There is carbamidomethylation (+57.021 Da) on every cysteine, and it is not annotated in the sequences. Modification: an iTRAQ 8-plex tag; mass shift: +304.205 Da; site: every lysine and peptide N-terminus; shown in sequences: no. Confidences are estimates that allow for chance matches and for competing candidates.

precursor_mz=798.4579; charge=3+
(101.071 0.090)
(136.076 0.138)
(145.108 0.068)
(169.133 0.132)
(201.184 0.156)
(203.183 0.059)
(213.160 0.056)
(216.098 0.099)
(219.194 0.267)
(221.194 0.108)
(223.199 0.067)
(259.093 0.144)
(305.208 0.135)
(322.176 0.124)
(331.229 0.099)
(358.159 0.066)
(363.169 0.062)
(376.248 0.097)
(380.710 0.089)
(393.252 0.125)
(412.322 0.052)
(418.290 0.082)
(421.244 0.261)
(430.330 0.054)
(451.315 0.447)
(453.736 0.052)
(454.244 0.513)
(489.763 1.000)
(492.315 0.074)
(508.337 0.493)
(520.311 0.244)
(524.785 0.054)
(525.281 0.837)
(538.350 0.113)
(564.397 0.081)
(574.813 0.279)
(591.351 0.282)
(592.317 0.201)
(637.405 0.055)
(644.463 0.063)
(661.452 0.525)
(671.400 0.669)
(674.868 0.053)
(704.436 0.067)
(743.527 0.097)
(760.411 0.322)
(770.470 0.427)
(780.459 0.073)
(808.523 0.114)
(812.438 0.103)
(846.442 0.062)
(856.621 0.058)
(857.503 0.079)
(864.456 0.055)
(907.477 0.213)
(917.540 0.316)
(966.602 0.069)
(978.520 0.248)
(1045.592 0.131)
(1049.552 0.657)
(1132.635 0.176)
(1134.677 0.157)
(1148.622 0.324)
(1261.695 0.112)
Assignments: [(671.40, "y3"), (1049.55, "b8"), (508.34, "y2"), (451.32, "y1"), (770.47, "y4"), (1148.62, "b9"), (760.41, "b5"), (917.54, "y5"), (978.52, "b7"), (907.48, "b6"), (592.32, "b3"), (1132.64, "y7"), (136.08, "imm Y"), (1045.59, "y6"), (1261.70, "b10"), (376.25, "b1"), (101.07, "imm Q")]
Interpretation: ASEPAFAAVLSQFVYGK (confidence 90%)
PTMs: only the fixed ones; Elemental formula: C98[13C]14H173N25[15N]2O30; Error: +11.1 ppm; Bond coverage: 14 of 16; Organism: Phaeodactylum tricornutum; Order taken from the database: S2-E3, P4-A5

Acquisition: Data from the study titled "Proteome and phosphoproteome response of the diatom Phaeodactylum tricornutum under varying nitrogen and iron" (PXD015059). The sample originates from Phaeodactylum tricornutum. The sample: material: cells. Proteins were digested with trypsin. MS instrument: LTQ Orbitrap Velos.